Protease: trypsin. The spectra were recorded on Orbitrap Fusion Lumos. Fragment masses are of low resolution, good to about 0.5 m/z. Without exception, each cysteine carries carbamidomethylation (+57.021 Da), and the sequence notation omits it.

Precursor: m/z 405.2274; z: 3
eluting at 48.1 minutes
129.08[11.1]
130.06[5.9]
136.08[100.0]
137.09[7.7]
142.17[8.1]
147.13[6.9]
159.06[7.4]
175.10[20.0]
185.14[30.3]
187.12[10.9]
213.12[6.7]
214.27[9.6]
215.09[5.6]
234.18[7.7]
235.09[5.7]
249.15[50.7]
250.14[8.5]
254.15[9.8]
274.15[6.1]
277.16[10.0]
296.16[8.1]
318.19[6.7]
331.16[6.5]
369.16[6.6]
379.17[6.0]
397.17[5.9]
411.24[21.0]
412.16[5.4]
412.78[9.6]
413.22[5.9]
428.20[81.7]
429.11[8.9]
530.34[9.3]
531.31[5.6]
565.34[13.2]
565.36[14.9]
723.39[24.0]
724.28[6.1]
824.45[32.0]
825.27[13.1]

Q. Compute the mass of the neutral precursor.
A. 1212.660 Da, calculated as (m/z − 1.00728) × 3.

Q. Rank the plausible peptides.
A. IYITGTHPGVR, confident

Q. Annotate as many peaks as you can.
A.
175.10	y1
274.15	y2
331.16	y3
428.20	y4
565.36	y5
723.39	y7
824.45	y8
412.78	y8++
277.16	b2
411.24	y4-NH3
530.34	b5-H2O
249.15	a2
136.08	Y immonium
412.16	y4-NH3 isotope
429.11	y4 isotope
724.28	y7 isotope
825.27	y8 isotope

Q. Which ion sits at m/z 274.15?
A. What appears at m/z 274.15 is y2, namely the last 2 residues (VR), charge 1+.